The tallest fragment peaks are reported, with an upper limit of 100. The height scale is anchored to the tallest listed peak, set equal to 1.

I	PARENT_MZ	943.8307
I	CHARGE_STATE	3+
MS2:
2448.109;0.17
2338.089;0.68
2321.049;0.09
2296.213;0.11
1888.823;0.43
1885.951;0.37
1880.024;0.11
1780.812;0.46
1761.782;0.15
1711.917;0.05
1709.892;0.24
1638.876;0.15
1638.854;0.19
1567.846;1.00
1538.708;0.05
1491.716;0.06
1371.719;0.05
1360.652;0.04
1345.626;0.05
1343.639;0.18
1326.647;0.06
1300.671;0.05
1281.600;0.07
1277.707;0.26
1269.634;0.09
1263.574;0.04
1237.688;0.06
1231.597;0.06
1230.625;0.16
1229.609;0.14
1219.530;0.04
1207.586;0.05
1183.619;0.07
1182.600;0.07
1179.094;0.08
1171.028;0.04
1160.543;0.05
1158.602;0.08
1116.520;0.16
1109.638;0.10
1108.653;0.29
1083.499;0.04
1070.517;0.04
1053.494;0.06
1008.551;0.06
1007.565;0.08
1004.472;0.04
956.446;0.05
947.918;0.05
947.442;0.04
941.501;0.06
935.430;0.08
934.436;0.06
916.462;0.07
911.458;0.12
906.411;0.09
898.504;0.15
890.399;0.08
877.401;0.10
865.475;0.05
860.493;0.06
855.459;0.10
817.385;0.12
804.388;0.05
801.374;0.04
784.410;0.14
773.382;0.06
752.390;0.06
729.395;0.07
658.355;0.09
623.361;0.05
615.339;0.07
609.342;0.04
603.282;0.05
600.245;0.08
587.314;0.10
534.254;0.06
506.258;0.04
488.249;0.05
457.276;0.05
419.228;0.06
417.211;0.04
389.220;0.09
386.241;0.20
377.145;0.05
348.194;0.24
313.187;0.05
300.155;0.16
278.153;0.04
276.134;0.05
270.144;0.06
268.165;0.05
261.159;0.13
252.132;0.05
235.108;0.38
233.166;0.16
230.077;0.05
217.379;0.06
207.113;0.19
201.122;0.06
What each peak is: 386.241 y4 | 457.276 y5 +A | 615.339 y7 +SA | 1158.602 y11 | 1300.671 y13 +AA | 1371.719 y14 +A | 1567.846 y16 +PV | 784.410 y16++ | 1638.876 y17 +A | 1709.892 y18 +A | 855.459 y18++ | 1880.024 y20 +AV | 2296.213 y24 | 235.108 b2 +AY | 348.194 b3 +L | 419.228 b4 +A | 534.254 b5 +D | 201.122 y2-NH3 | 207.113 a2 | 506.258 a5 | 252.132 internal-PTA-H2O | 268.165 internal-APV | 270.144 internal-PTA | 300.155 internal-LAD | 313.187 internal-AVAA | 389.220 internal-AFAV | 417.211 internal-PTAF | 488.249 internal-PTAFA | 587.314 internal-PTAFAV
Best candidate: AYLADPTAFAVAAPVAAATEQK(+57.02)SAAPAAK (60%); or AYLADPTAFAVAAPVAAATE(+57.02)QKSAAPAAK (15%)
The doubt is over which residue is modified.
Measured neutral mass: 2828.470 Da

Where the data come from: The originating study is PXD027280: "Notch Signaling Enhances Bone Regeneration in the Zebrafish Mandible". Species: Danio rerio. The study asks how Notch signaling affects bone regeneration after mandibular injury in zebrafish, using pharmacological Notch inhibition and conditional transgenic Notch stimulation. Proteomics of the regenerating mandible tissue was used to examine how Notch shapes the metabolic landscape of the callus. Sample conditions: material: regenerating mandible tissue. Proteolysis: trypsin. Measurements were performed with Q Exactive HF as the instrument. Multiply charged fragments may be listed at their singly charged m/z, since the data were charge-deconvoluted.